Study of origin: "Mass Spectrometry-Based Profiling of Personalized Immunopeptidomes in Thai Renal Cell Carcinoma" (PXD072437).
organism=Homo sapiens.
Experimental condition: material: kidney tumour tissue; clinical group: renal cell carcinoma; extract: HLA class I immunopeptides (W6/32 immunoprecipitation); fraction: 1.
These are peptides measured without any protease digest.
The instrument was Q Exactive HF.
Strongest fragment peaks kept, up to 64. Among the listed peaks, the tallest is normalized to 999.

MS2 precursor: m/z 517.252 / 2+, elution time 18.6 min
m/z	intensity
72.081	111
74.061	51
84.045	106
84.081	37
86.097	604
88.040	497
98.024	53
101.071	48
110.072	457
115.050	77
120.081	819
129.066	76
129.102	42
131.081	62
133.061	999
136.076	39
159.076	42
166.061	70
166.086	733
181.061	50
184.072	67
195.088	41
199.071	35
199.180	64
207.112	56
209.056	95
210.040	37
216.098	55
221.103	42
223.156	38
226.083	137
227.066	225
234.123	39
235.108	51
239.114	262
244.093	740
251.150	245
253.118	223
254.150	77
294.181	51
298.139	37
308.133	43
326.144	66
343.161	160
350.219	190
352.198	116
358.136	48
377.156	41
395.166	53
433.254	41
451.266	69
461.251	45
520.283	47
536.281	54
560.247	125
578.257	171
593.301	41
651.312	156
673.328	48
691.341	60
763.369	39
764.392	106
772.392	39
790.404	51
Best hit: DQVIHTSSF (0.99)
Modified residues: none | Elemental formula: C45H68N12O16 | Share of listed intensity explained: 71% | From protein: DENN domain-containing protein 4C (DENND4C, Q5VZ89) | Organism: Homo sapiens | Observed mass: 1032.489 Da
Peak annotations: imm V = 72.08, imm T = 74.06, imm Q-NH3 = 84.05, imm L/I = 86.10, a1 = 88.04, imm Q = 101.07, imm H = 110.07, imm F = 120.08, y1 = 166.09, a2 = 216.10, HT-H2O internal = 221.10, IH-CO internal = 223.16, b2-H2O = 226.08, b2-NH3 = 227.07, y2-H2O = 235.11, HT internal = 239.11, b2 = 244.09, IH internal = 251.15, y2 = 253.12, HTS-H2O internal = 308.13, HTS internal = 326.14, b3 = 343.16, VIH internal = 350.22, IHT internal = 352.20, VIHT internal = 451.27, y5-H2O = 560.25, y5 = 578.26, b5 = 593.30, y6-H2O = 673.33, y6 = 691.34, b7-H2O = 763.37, y7-H2O = 772.39, y7 = 790.40